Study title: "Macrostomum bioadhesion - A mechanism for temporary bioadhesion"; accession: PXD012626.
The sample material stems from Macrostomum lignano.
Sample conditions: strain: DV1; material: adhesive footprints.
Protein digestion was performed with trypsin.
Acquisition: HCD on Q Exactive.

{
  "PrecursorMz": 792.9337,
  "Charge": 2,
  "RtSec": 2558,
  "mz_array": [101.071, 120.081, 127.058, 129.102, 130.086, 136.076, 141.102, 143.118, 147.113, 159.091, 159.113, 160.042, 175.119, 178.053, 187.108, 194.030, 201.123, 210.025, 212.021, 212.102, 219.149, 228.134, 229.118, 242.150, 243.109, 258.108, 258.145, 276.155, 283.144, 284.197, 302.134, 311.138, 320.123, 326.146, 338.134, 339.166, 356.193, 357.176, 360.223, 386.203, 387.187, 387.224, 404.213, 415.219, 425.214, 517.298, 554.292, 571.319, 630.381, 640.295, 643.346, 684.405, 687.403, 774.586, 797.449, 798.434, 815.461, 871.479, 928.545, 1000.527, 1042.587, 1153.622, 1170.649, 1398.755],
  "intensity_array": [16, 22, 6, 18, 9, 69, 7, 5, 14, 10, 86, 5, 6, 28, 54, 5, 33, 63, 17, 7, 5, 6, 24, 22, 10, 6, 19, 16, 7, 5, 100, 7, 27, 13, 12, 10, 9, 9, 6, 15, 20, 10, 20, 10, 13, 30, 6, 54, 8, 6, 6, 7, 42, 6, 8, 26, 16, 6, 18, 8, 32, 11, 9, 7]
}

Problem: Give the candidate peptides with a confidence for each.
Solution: SVDLQNLQGLLQEK (confidence 99%)

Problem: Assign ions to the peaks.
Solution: 101.071 [imm(Q)] | 129.102 [y1-H2O+] | 130.086 [y1-NH3+] | 147.113 [y1+] | 159.113 [a2+] | 187.108 [b2+] | 201.123 [internal-DL-CO] | 228.134 [internal-NL] | 229.118 [internal-DL] | 242.150 [internal-LQ] | 243.109 [internal-QN] | 258.108 [internal-QE] | 258.145 [y2-H2O+] | 276.155 [y2+] | 284.197 [internal-GLL] | 302.134 [b3+] | 356.193 [internal-LQN] | 357.176 [internal-DLQ] | 386.203 [y3-H2O+] | 387.187 [y3-NH3+] | 387.224 [a4+] | 404.213 [y3+] | 415.219 [b4+] | 517.298 [y4+] | 630.381 [y5+] | 640.295 [b6-NH3+] | 687.403 [y6+] | 797.449 [y7-H2O+] | 798.434 [y7-NH3+] | 815.461 [y7+] | 928.545 [y8+] | 1042.587 [y9+] | 1153.622 [y10-NH3+] | 1170.649 [y10+] | 1398.755 [y12+]

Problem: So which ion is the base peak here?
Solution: m/z: 302.134 | Ion: b3+ | Description: the first 3 residues (SVD), charge 1+

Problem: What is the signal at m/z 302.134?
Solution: It is b3+ at m/z 302.134: the first 3 residues (SVD), charge 1+.